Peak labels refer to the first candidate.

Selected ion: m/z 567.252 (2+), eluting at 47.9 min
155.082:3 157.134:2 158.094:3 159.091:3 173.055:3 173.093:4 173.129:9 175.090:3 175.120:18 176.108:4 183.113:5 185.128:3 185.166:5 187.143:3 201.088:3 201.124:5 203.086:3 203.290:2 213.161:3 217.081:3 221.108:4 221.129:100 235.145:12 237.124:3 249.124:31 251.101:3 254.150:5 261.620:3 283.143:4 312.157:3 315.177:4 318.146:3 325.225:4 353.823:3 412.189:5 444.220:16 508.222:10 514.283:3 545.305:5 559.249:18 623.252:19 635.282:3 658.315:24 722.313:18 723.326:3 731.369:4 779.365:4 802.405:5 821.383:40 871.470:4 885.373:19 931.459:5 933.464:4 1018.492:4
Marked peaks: 175.120 y(1), 508.222 y(4), 623.252 y(5), 722.313 y(6), 885.373 y(7), 249.124 b(2), 412.189 b(3), 158.094 y(1)-NH3, 315.177 y(3)-CH4SO, 444.220 y(4)-CH4SO, 559.249 y(5)-CH4SO, 658.315 y(6)-CH4SO, 821.383 y(7)-CH4SO, 221.129 a(2)
First choice: TFYVDEGM[Oxidation]R (prob. 99%)
PTMs: oxidation on M8
Formula: C49H72N12O17S
Calculated monoisotopic mass: 1132.4859 Da
Explained intensity: 68%
Protein match: Plastid lipid-associated protein/fibrillin conserved domain-containing protein (THAPSDRAFT_1219, B8BQA8)
Residues: 280-288
Order taken from the database: T1-F2, E6-M8

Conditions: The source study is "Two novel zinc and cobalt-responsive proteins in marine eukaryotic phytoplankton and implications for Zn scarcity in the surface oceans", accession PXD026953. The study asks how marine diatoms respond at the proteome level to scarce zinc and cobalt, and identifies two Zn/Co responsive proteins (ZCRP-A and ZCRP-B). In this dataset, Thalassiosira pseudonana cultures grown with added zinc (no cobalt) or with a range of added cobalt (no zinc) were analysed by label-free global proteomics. Recorded for this sample: organism: Thalassiosira pseudonana; strain: CCMP1335; material: whole cells; treatment: cobalt added (no zinc); time: log phase; medium: EDTA-buffered trace metal seawater medium. Digestion of the proteins employed trypsin. Mass spectrometer used: Q Exactive.